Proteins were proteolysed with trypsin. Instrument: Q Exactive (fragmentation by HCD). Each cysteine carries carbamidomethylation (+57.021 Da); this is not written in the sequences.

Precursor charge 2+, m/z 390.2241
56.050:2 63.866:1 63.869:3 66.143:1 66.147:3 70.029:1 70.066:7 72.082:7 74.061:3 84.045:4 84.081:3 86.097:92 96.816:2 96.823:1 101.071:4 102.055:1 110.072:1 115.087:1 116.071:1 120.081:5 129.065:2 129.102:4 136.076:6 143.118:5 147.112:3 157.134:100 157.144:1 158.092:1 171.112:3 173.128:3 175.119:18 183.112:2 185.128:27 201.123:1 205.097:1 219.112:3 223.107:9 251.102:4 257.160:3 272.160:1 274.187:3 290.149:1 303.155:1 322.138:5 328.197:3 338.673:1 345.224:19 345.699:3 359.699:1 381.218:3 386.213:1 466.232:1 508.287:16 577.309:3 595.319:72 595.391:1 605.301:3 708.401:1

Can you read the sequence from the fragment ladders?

The neutral mass is 778.434 Da for the 2+ precursor at m/z 390.2241.

Stepping through the y ions from the C-terminus, beginning from water plus a proton (19.018):
y1 175.119: +156.101 = R
y2 274.187: +99.068 = V
y3 345.224: +71.037 = A
y4 508.287: +163.063 = Y
y5 595.319: +87.032 = S
y6 708.401: +113.082 = L/I
Going from the last y ion to the whole peptide (MH+): 71.04 = A

Series: b; read from: N-terminus; start: a proton (1.007):
b2 185.128: +184.121 = possibly A + L/I (order not shown)
b3 272.160: +87.032 = S

Sequence matched: ALSYAVR (theoretical mass 778.434 Da). The steps do not tell L from I, so the letters chosen there are not shown by the ladders.

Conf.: 99%
What each peak is: 72.082 imm(V), 86.097 imm(L/I), 136.076 imm(Y), 143.118 internal AV-CO, 157.134 a2, 158.092 y1-NH3, 171.112 internal AV, 173.128 internal LS-CO, 175.119 y1, 183.112 internal LS-H2O, 185.128 b2, 201.123 internal LS, 223.107 internal SY-CO, 251.102 internal SY, 257.160 y2-NH3, 272.160 b3, 274.187 y2, 322.138 internal SYA, 328.197 y3-NH3, 345.224 y3, 345.699 y6-H2O++, 381.218 parent-H2O++, 508.287 y4, 577.309 y5-H2O, 595.319 y5, 708.401 y6